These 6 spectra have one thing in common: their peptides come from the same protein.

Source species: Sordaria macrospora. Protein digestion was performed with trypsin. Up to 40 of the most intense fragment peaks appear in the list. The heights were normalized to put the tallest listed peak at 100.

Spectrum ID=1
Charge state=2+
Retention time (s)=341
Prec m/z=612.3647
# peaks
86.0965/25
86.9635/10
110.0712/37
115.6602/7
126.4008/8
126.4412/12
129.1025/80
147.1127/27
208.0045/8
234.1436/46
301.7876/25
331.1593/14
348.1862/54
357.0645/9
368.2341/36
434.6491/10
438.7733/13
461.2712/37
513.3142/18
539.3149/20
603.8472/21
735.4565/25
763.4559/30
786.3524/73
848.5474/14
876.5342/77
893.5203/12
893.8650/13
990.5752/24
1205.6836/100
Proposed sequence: KLRDHILNSK
P(correct): 99%
Competing matches: none found
Interpreted peaks:
| m/z | ion |
|---|---|
| 86.0965 | immonium L/I |
| 110.0712 | immonium H |
| 129.1025 | y(1)-18 |
| 147.1127 | y(1) |
| 234.1436 | y(2) |
| 331.1593 | y(3)-17 |
| 348.1862 | y(3) |
| 438.7733 | b(7)(2+) |
| 461.2712 | y(4) |
| 513.3142 | b(4) |
| 539.3149 | b(9)(2+) |
| 603.8472 | p-17(2+) |
| 735.4565 | a(6) |
| 763.4559 | b(6) |
| 848.5474 | a(7) |
| 876.5342 | b(7) |
| 990.5752 | b(8) |

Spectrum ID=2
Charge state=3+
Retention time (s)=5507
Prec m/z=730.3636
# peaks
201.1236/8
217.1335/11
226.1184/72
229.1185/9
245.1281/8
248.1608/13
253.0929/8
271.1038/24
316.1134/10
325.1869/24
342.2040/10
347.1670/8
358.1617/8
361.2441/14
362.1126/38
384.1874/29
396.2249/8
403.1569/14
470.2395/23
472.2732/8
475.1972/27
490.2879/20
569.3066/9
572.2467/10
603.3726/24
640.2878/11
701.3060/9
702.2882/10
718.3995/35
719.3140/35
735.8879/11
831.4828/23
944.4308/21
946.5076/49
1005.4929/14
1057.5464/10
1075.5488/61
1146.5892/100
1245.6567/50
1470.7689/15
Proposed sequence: NSC(cam)LPFPQVAEDIDIELTK
P(correct): 99%
Competing matches: none found
Interpreted peaks:
| m/z | ion |
|---|---|
| 201.1236 | int. DI-28 |
| 217.1335 | int. PF-28 |
| 226.1184 | int. PQ |
| 229.1185 | int. DI |
| 245.1281 | int. PF |
| 248.1608 | y(2) |
| 316.1134 | int. AED |
| 325.1869 | int. PQV |
| 342.2040 | int. IDI |
| 358.1617 | int. EDI |
| 361.2441 | y(3) |
| 362.1126 | b(3) |
| 396.2249 | int. PQVA |
| 470.2395 | int. PFPQ |
| 472.2732 | y(4)-18 |
| 475.1972 | b(4) |
| 490.2879 | y(4) |
| 569.3066 | int. PFPQV |
| 572.2467 | b(5) |
| 603.3726 | y(5) |
| 701.3060 | b(6)-18 |
| 702.2882 | b(6)-17 |
| 718.3995 | y(6) |
| 719.3140 | b(6) |
| 735.8879 | y(13)(2+) |
| 831.4828 | y(7) |
| 944.4308 | b(8) |
| 946.5076 | y(8) |
| 1057.5464 | y(9)-18 |
| 1075.5488 | y(9) |
| 1146.5892 | y(10) |
| 1245.6567 | y(11) |
| 1470.7689 | y(13) |

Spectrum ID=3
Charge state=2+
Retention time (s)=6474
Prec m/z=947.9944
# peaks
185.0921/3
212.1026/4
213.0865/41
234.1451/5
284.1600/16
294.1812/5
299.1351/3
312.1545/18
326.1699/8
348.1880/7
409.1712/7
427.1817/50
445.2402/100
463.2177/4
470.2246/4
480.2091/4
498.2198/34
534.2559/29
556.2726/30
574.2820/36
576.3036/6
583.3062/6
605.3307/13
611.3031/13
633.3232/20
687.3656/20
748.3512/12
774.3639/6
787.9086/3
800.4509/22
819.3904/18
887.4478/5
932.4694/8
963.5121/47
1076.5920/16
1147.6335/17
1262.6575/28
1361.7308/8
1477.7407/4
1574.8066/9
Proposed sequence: (pyro)-QPIPDVDAIYLIEPNSK
P(correct): 98%
Competing matches: none found
Interpreted peaks:
| m/z | ion |
|---|---|
| 185.0921 | int. PD-28 |
| 212.1026 | int. PN |
| 213.0865 | int. PD |
| 234.1451 | y(2) |
| 294.1812 | a(3) |
| 299.1351 | int. PNS |
| 312.1545 | int. PDV |
| 326.1699 | int. IPD |
| 348.1880 | y(3) |
| 427.1817 | int. PDVD |
| 445.2402 | y(4) |
| 463.2177 | int. DAIY |
| 498.2198 | int. PDVDA |
| 534.2559 | b(5) |
| 556.2726 | y(5)-18 |
| 574.2820 | y(5) |
| 605.3307 | a(6) |
| 611.3031 | int. PDVDAI |
| 633.3232 | b(6) |
| 687.3656 | y(6) |
| 748.3512 | b(7) |
| 800.4509 | y(7) |
| 819.3904 | b(8) |
| 932.4694 | b(9) |
| 963.5121 | y(8) |
| 1076.5920 | y(9) |
| 1147.6335 | y(10) |
| 1262.6575 | y(11) |
| 1361.7308 | y(12) |

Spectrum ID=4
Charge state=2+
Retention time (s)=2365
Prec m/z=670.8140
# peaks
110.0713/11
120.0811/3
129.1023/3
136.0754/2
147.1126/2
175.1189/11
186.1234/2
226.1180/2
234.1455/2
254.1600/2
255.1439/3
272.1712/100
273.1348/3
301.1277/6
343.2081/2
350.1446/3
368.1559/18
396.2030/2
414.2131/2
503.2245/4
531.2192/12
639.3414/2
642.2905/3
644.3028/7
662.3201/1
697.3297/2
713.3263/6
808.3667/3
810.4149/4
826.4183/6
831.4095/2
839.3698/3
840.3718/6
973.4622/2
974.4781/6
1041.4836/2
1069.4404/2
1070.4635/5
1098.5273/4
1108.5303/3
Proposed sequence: TEHYLYFDPR
P(correct): 90%
Competing matches: none found
Interpreted peaks:
| m/z | ion |
|---|---|
| 110.0713 | immonium H |
| 120.0811 | immonium F |
| 136.0754 | immonium Y |
| 175.1189 | y(1) |
| 254.1600 | y(2)-18 |
| 255.1439 | y(2)-17 |
| 272.1712 | y(2) |
| 273.1348 | int. HY-28 |
| 301.1277 | int. HY |
| 350.1446 | b(3)-18 |
| 368.1559 | b(3) |
| 414.2131 | int. HYL |
| 503.2245 | a(4) |
| 531.2192 | b(4) |
| 644.3028 | b(5) |
| 697.3297 | y(5) |
| 810.4149 | y(6) |

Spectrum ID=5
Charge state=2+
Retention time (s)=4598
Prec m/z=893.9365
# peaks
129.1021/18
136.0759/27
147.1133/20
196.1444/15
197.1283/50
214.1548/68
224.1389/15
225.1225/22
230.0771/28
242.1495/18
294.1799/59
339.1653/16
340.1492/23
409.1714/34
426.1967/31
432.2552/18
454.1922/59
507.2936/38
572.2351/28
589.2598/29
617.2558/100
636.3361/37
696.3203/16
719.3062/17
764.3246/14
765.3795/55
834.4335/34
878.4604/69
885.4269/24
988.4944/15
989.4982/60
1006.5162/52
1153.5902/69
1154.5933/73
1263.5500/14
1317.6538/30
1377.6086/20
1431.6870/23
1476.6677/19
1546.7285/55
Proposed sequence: QLDNYFQLEENVFK
P(correct): 99%
Competing matches: none found
Interpreted peaks:
| m/z | ion |
|---|---|
| 129.1021 | y(1)-18 |
| 136.0759 | immonium Y |
| 147.1133 | y(1) |
| 214.1548 | a(2) |
| 224.1389 | b(2)-18 |
| 225.1225 | b(2)-17 |
| 230.0771 | int. DN |
| 242.1495 | b(2) |
| 294.1799 | y(2) |
| 339.1653 | b(3)-18 |
| 340.1492 | b(3)-17 |
| 454.1922 | b(4)-17 |
| 507.2936 | y(4) |
| 617.2558 | b(5)-17 |
| 636.3361 | y(5) |
| 764.3246 | b(6)-17 |
| 765.3795 | y(6) |
| 878.4604 | y(7) |
| 885.4269 | p-17(2+) |
| 989.4982 | y(8)-17 |
| 1006.5162 | y(8) |
| 1153.5902 | y(9) |
| 1154.5933 | y(9) iso1 |
| 1263.5500 | b(10)-17 |
| 1377.6086 | b(11)-17 |
| 1476.6677 | b(12)-17 |

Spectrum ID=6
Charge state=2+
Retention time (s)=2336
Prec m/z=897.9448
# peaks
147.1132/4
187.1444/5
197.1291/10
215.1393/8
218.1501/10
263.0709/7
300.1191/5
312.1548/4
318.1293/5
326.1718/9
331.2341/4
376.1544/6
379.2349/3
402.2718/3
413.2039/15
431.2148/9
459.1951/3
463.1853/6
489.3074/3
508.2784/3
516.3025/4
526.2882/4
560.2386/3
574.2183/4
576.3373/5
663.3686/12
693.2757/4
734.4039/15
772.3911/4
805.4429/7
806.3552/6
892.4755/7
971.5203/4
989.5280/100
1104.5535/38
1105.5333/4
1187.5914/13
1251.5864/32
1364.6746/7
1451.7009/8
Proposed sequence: ITESLM(ox)DPSAASSSAIAK
P(correct): 99%
Competing matches: none found
Interpreted peaks:
| m/z | ion |
|---|---|
| 147.1132 | y(1) |
| 187.1444 | a(2) |
| 197.1291 | b(2)-18 |
| 215.1393 | b(2) |
| 218.1501 | y(2) |
| 263.0709 | int. M(ox)D |
| 300.1191 | int. DPS |
| 318.1293 | int. TES |
| 326.1718 | b(3)-18 |
| 331.2341 | y(3) |
| 376.1544 | int. LM(ox)D |
| 402.2718 | y(4) |
| 413.2039 | b(4)-18 |
| 431.2148 | b(4) |
| 463.1853 | int. SLM(ox)D |
| 489.3074 | y(5) |
| 526.2882 | b(5)-18 |
| 576.3373 | y(6) |
| 663.3686 | y(7) |
| 734.4039 | y(8) |
| 805.4429 | y(9) |
| 806.3552 | b(7) |
| 892.4755 | y(10) |
| 971.5203 | y(11)-18 |
| 989.5280 | y(11) |
| 1104.5535 | y(12) |
| 1187.5914 | y(13)-64 |
| 1251.5864 | y(13) |
| 1364.6746 | y(14) |
| 1451.7009 | y(15) |

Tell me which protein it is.
SLY1 protein (SMACR_07829, A0A8S8ZNL5).

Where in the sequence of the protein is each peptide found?
QPIPDVDAIYLIEPNSK (90-106), KLRDHILNSK (235-244), NSCLPFPQVAEDIDIELTK (332-350), QLDNYFQLEENVFK (416-429), ITESLMDPSAASSSAIAK (572-589), TEHYLYFDPR (590-599).

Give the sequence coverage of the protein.
The protein has 709 residues and they cover 88 of them (12%).